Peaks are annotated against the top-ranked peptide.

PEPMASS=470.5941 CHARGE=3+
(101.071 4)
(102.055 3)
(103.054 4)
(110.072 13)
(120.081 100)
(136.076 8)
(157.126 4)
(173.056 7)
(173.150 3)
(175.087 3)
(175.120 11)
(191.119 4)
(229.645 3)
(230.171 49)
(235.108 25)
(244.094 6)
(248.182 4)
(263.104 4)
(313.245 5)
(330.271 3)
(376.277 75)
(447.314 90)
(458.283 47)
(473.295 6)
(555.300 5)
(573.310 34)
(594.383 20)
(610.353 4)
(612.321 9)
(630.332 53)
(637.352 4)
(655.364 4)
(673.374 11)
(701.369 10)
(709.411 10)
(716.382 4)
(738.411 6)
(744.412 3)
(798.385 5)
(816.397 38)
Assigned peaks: 376.277 = y1; 447.314 = y2; 594.383 = y3; 709.411 = y4; 458.283 = b1; 229.645 = b1(2+); 573.310 = b2; 630.332 = b3; 701.369 = b4; 816.397 = b5; 555.300 = b2-H2O; 612.321 = b3-H2O; 798.385 = b5-H2O; 673.374 = a4; 173.056 = int. DG; 235.108 = int. DF-CO; 244.094 = int. DGA; 263.104 = int. DF; 120.081 = immonium F; 230.171 = whole tag
Call: [TMT6plex]-K[Succinyl]DGADFAK[TMT6plex], probability 90%
Modifications: a TMT 6/10/11-plex tag on the N-terminus, succinylation on K1 and a TMT 6/10/11-plex tag on K8
Theoretical neutral mass: 1408.7604 Da
Mass error: +0.1 ppm
Share of listed intensity explained: 86%
Bond coverage: 7 of 7

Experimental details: The specimen is from Homo sapiens. Sample details: strain: iPSC line with NKX2-1 GFP and SFTPC tdTomato reporters; material: iPSC-derived alveolar epithelial type 2 cells; genotype: doxycycline-inducible KRAS G12D in AAVS1; extract: whole proteome; tmt mix: doxycycline vs vehicle. Cleavage enzyme: trypsin. Mass spectrometer used: Q Exactive HF-X. Processing: isotope clusters collapsed and converted to charge 1; other peaks left as measured.